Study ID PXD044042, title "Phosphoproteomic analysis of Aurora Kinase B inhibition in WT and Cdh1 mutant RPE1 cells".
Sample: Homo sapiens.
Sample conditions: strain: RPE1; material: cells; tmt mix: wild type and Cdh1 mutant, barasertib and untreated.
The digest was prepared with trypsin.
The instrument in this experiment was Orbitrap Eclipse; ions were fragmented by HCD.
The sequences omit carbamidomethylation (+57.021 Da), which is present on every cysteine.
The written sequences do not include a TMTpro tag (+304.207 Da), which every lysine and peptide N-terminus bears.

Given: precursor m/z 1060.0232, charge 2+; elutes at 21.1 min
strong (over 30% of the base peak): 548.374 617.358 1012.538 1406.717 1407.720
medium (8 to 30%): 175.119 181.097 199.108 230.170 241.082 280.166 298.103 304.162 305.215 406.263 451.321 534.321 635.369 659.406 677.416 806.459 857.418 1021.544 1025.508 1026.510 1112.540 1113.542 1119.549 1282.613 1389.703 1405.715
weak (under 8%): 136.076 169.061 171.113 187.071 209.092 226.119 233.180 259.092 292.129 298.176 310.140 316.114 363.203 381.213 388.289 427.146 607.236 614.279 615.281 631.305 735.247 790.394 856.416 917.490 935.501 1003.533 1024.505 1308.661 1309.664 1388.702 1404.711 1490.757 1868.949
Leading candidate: TQT(+79.97)PPVSPAPQPTEER
Assignment confidence: 65%
Competing matches: TQTPPVS(+79.97)PAPQPTEER (35%)
The peaks do not settle the modification site.
Source protein: Src substrate cortactin (CTTN, Q14247)
Taxon: Homo sapiens
Measured neutral mass: 2118.032 Da
Fragment annotation under the best match: b3-H3PO4 = 617.358; b1 = 406.263; b2 = 534.321; tag ion = 305.215; y2 = 304.162; y1 = 175.119; y5 = 631.305; y13 = 1404.711; y9 = 1024.505; y7 = 856.416; y5-NH3 = 614.279